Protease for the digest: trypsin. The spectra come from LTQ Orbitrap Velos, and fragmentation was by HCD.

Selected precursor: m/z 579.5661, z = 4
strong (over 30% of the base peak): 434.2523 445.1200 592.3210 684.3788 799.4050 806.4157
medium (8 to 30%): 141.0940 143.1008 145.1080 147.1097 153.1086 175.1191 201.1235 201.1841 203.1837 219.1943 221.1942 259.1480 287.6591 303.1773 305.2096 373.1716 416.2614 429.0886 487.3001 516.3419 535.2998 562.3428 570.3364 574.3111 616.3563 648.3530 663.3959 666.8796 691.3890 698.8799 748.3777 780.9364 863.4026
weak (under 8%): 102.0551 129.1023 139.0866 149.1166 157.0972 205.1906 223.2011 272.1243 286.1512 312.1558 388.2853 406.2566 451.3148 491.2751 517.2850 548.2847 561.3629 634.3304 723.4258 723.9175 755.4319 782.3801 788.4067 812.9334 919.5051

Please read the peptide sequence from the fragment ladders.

Precursor record: m/z 579.5661 | charge 4+ | neutral mass 2314.235 Da.

y ladder (C-terminus first), start = water + proton (19.018):
y1 175.1191: +156.1013 = R
y2 303.1773: +128.0582 = Q
y3 416.2614: +113.0841 = L/I
y4 487.3001: +71.0387 = A
y5 634.3304: +147.0303 = M(+15.99)
y6 748.3777: +114.0473 = N
y7 863.4026: +115.0249 = D
Delta mass, final y ion to intact peptide (MH+): 1451.84 = a stretch that the mass alone does not identify

b ladder, starting at 1.007 for a proton, read from the N-terminus:
b1 434.2523: +433.2450 = E with the terminal +304.21
b2 535.2998: +101.0475 = T
b3 592.3210: +57.0212 = G
b4 691.3890: +99.0680 = V
b5 806.4157: +115.0267 = D
b6 919.5051: +113.0894 = L/I

The complement of y 863.4026 lies 533.34 from b 919.5051: a gap consistent with K(+304.21) + T

Result: [iTRAQ8plex]-ETGVDL{533.34}DNM[Oxidation]ALQR, incomplete where a mass is shown. L is written for L/I.

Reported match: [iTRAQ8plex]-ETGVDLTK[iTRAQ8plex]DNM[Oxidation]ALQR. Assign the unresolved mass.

The gap of 533.34 is TK[iTRAQ8plex], calculated 533.348.
Peptide mass: 2314.241 Da (calculated).

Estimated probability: 0.99
Fragment matches: E immonium at 102.0551, internal GV-CO at 129.1023, internal GV at 157.0972, y1 at 175.1191, internal GVD at 272.1243, y2-NH3 at 286.1512, y2 at 303.1773, cleaved tag at 305.2096, internal TGVD at 373.1716, a1 at 406.2566, y3 at 416.2614, b1 at 434.2523, y4 at 487.3001, b2-H2O at 517.2850, b2 at 535.2998, y5-CH4SO at 570.3364, b3-H2O at 574.3111, b3 at 592.3210, y8-CH4SO²⁺ at 616.3563, y5 at 634.3304, y8²⁺ at 648.3530, a4 at 663.3959, y9-CH4SO²⁺ at 666.8796, y6-CH4SO at 684.3788, b4 at 691.3890, y9²⁺ at 698.8799, y10-CH4SO²⁺ at 723.4258, y10-CH4SO²⁺ 13C at 723.9175, y6 at 748.3777, y10²⁺ at 755.4319, y11-CH4SO²⁺ at 780.9364, b5-H2O at 788.4067, y7-CH4SO at 799.4050, b5 at 806.4157, y11²⁺ at 812.9334, y7 at 863.4026, b6 at 919.5051